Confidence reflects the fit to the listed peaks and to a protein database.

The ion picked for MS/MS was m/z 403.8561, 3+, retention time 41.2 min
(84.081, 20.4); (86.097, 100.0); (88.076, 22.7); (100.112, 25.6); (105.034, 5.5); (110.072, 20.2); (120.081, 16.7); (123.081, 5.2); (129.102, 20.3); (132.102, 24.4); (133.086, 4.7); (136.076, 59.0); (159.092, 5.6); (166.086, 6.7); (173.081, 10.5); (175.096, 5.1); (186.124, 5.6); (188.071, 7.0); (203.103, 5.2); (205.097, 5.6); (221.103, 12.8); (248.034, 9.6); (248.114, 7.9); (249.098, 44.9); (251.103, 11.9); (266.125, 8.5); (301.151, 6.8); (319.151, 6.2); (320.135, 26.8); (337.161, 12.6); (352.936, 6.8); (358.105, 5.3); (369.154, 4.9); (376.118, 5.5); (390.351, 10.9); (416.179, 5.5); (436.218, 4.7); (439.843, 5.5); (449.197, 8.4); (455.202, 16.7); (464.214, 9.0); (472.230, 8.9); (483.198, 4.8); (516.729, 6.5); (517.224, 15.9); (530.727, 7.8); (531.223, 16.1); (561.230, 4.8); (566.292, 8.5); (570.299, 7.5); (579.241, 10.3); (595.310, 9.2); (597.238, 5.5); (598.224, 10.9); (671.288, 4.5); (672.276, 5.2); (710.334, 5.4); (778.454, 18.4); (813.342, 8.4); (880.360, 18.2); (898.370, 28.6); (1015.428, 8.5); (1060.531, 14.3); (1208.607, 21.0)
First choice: QHAYDGKDYI
P(correct): 0.99
Modified residues: none | Monoisotopic mass: 1208.5462 Da | Precursor error: +0.2 ppm | Bonds covered: 6 of 9 | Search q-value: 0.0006 | Stretches of unproven order: Q1-H2, K7-Y9
Fragment annotation: L/I immonium = 86.10 | Y immonium = 136.08 | b2-NH3+ = 249.10 | b8-NH3+ = 898.37 | b3-NH3+ = 320.14 | y1+ = 132.10 | K-NH3 immonium = 84.08 | H immonium = 110.07 | b9-NH3++ = 531.22 | b3+ = 337.16 | b5-NH3+ = 598.22 | y5+ = 595.31 | y8-NH3++ = 464.21 | b2+ = 266.13 | b8-H2O++ = 449.20 | b2-H2O+ = 248.11 | b9-H2O++ = 530.73 | internal-DGK = 301.15 | b3-H2O+ = 319.15 | internal-GK = 186.12 | b5-H2O+ = 597.24 | internal-DGKD = 416.18 | y6+ = 710.33 | b6+ = 672.28 | b4-NH3+ = 483.20

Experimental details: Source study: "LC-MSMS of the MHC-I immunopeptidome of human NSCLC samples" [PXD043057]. Organism of origin: Homo sapiens. Sample conditions: material: lung tumor tissue; clinical group: non-small cell lung carcinoma; extract: MHC class I immunoprecipitation (W6/32), eluted peptides. Which protease was used? None; the peptides were measured undigested. The instrument was orbitrap.